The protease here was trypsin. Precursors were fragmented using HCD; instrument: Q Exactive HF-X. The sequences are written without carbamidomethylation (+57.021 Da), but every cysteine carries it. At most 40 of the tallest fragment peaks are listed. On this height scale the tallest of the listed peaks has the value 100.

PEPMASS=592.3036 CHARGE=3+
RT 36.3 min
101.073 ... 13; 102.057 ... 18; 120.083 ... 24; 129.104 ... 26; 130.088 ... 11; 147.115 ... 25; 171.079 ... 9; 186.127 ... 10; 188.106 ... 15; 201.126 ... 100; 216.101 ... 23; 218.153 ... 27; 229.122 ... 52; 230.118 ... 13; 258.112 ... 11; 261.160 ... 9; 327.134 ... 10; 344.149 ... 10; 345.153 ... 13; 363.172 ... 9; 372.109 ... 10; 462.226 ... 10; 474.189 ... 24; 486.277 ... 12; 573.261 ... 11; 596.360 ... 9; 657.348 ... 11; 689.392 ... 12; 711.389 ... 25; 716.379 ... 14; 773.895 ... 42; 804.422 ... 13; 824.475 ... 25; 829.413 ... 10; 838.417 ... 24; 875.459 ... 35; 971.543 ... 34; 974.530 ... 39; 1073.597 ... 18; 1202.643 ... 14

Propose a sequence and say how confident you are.
1. VEDTQEVVADKVDEAK (prob. 0.99)

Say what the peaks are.
m/z 147.115: y1
m/z 218.153: y2
m/z 462.226: y4
m/z 689.392: y6
m/z 804.422: y7
m/z 875.459: y8
m/z 974.530: y9
m/z 1073.597: y10
m/z 1202.643: y11
m/z 716.379: y13++
m/z 773.895: y14++
m/z 838.417: y15++
m/z 229.122: b2
m/z 344.149: b3
m/z 573.261: b5
m/z 657.348: b12++
m/z 129.104: y1-H2O
m/z 130.088: y1-NH3
m/z 829.413: y15-H2O++
m/z 201.126: a2
m/z 230.118: int(TQ)
m/z 258.112: int(QE)
m/z 474.189: int(EDTQ)
m/z 101.073: imm. Q
m/z 102.057: imm. E

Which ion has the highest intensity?
Peak at m/z 201.126, assigned a2: the first 2 residues (VE), charge 1+, minus CO.

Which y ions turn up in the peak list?
y1, y2, y4, y6, y7, y8, y9, y10, y11, y13, y14 and y15.

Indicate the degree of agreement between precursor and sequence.
The calculated m/z is 592.2950, so the error is +14.5 ppm.